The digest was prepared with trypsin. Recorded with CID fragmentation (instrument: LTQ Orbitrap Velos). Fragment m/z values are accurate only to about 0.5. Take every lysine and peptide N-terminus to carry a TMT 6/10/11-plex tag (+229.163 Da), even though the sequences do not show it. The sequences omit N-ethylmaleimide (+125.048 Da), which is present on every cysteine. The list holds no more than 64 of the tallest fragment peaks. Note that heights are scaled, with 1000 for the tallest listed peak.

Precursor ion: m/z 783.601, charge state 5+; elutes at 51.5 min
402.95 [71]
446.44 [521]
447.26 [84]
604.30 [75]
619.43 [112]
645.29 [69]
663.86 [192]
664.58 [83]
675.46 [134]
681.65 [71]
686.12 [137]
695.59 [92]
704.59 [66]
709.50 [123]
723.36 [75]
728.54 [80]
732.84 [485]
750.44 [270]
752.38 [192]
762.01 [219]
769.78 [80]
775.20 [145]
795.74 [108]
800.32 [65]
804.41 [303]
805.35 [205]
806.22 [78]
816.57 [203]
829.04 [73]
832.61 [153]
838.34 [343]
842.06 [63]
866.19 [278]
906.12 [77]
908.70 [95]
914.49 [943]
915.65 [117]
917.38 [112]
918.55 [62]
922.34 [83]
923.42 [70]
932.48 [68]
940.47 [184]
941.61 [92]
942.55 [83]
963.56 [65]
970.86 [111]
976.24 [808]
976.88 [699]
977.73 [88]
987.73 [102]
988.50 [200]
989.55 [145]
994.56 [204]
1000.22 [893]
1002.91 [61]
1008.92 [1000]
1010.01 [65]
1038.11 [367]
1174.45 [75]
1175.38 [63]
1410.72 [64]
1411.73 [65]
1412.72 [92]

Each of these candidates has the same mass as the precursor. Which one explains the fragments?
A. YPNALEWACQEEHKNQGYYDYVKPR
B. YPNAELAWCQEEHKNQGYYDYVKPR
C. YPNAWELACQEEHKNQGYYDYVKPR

B fits best.

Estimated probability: 99%
Interpreted peaks: 446.44 y5^2+, 604.30 b3, 663.86 y12^3+, 675.46 b4, 695.59 y9^2+, 709.50 y13^3+, 728.54 y4, 762.01 b14^3+, 795.74 y15^3+, 804.41 b5, 816.57 y11^2+, 838.34 y16^3+, 914.49 y17^3+, 917.38 b6, 918.55 b6 13C, 963.56 b13^2+, 976.24 y18^3+, 988.50 b7, 989.55 b7 13C, 1000.22 y19^3+, 1008.92 b20^3+